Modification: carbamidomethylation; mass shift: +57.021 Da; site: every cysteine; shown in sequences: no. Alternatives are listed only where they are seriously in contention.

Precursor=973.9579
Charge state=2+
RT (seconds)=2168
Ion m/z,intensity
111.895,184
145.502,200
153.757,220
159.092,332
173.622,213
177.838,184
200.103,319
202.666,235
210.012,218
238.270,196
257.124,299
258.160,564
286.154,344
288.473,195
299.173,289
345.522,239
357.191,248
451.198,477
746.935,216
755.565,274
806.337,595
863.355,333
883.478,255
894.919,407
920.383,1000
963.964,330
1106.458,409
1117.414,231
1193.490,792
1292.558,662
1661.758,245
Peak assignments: [(159.09, "immonium W"), (200.10, "internal AQ"), (257.12, "internal AQG"), (258.16, "a2"), (286.15, "b2"), (299.17, "internal VAQ"), (357.19, "b3"), (451.20, "y4"), (806.34, "y7"), (863.36, "y8"), (920.38, "y9"), (1106.46, "y10"), (1193.49, "y11"), (1292.56, "y12"), (1661.76, "y16")]
Leading candidate: WVAQGLVSWGGPEECGSK
Probability: 99%
Modified residues: only the fixed ones
Precursor error: +1.0 ppm
Bond coverage: 9 of 17
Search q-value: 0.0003

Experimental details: Proteolysis was carried out with trypsin. Mass spectrometer used: Q Exactive.